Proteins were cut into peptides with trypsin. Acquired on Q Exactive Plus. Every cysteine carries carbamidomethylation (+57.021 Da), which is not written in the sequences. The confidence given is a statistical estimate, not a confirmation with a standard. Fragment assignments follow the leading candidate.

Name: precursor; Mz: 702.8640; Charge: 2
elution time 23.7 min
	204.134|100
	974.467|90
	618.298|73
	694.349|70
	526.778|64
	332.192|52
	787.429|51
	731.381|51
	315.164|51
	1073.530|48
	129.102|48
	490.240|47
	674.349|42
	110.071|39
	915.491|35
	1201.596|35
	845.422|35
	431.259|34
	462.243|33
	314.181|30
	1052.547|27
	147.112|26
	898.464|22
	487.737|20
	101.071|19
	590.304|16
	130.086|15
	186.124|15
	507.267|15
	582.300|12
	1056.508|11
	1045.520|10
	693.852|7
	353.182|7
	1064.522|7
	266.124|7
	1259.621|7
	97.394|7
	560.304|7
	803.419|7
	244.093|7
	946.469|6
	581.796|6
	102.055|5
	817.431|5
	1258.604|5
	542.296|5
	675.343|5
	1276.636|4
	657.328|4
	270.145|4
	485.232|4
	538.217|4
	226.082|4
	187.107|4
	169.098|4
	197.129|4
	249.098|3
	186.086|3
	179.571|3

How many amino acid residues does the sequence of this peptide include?
It contains 12 residues.

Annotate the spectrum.
y2 = 204.134, b8 = 974.467, b5 = 618.298, p-NH3^2+ = 694.349, y9^2+ = 526.778, y3 = 332.192, y7 = 787.429, b6 = 731.381, y3-NH3 = 315.164, b9 = 1073.530, y1-H2O = 129.102, b4 = 490.240, y6 = 674.349, H immonium = 110.071, y8 = 915.491, b10 = 1201.596, b7 = 845.422, y4 = 431.259, a4 = 462.243, y3-H2O = 314.181, y9 = 1052.547, y1 = 147.112, y8-NH3 = 898.464, b8^2+ = 487.737, Q immonium = 101.071, a5 = 590.304, y1-NH3 = 130.086, y2-H2O = 186.124, int LQHQ = 507.267, b9-NH3 = 1056.508, p-H2O^2+ = 693.852, b3 = 353.182, int QH = 266.124, y5 = 560.304, int NE = 244.093, a8 = 946.469, y10-H2O^2+ = 581.796, E immonium = 102.055, a7 = 817.431, b11 = 1258.604, y5-H2O = 542.296, int QLNE = 485.232, int NE-H2O = 226.082, y2-NH3 = 187.107, a2 = 197.129, int QG = 186.086

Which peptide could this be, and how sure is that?
(-17.03)-QLQHQLNEVQGK (firm)

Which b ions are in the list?
b3, b4, b5, b6, b7, b8, b9, b10 and b11.

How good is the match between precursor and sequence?
Error -1.6 ppm vs. calculated m/z 702.8651.